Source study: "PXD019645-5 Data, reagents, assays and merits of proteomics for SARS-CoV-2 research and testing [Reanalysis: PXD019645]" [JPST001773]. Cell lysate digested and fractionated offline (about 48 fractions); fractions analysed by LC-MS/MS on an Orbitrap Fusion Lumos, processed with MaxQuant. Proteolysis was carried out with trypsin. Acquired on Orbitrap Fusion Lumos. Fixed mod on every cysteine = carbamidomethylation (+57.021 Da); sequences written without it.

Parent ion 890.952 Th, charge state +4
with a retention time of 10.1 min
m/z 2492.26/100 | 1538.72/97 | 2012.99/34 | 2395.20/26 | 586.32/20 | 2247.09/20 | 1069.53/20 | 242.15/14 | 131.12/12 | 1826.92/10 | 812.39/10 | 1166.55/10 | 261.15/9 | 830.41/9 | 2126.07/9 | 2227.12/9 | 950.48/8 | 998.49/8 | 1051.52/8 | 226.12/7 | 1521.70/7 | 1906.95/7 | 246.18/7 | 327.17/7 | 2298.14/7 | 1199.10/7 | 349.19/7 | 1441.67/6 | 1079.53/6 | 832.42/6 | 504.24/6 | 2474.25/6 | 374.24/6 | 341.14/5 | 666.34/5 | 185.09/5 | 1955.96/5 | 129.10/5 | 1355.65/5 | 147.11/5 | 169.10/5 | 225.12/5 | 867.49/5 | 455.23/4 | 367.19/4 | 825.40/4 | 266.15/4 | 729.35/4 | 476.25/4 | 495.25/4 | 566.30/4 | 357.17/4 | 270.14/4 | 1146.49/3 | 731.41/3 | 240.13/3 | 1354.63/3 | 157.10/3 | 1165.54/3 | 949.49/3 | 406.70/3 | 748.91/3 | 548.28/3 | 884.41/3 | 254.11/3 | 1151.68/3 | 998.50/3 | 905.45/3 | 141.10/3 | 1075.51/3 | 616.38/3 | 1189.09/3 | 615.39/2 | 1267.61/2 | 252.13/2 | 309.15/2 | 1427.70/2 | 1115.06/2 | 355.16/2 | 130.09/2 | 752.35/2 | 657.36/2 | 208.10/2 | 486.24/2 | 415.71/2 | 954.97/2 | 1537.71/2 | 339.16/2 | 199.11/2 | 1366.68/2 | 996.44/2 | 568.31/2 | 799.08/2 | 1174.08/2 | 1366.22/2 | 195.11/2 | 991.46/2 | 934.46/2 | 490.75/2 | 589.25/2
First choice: TPSAFPQTPAAPPATLGEGSADTEDRKLPAPGADVK - confident, 98%
Molecular formula: C155H246N42O54
Calculated mass: 3559.7795 Da
Backbone bonds with an ion: 21 of 35
Measured neutral mass: 3559.779 Da
Assigned peaks:
mz,ion
129.10,y1-18
130.09,y1-17
141.10,int(PA-28)
147.11,y1
157.10,int(PS-28)
169.10,int(PA)
185.09,int(PS)
195.11,int(PP)
199.11,b2
226.12,int(PQ)
240.13,int(PAA)
246.18,y2
252.13,int(TPA-18)
266.15,int(APP)
270.14,int(TPA)
309.15,int(PQT-18)
327.17,int(PQT)
339.16,b4-18
341.14,int(PGAD)
357.17,b4
367.19,int(PPAT)
476.25,a5
486.24,b5-18
495.25,int(PQTPA)
504.24,b5
566.30,int(PQTPAA)
568.31,y6-18
586.32,y6
657.36,y7
729.35,b7
748.91,y14^2+
799.08,y24^3+
812.39,b8-18
830.41,b8
867.49,y9
905.45,y18-17^2+
998.49,y20-17^2+
998.50,b10
1051.52,b11-18
1069.53,b11
1151.68,y11
1189.09,y24-18^2+
1826.92,y18
1955.96,y19
2012.99,y20
2126.07,y21
2227.12,y22
2298.14,y23
2395.20,y24
2474.25,y25-18
2492.26,y25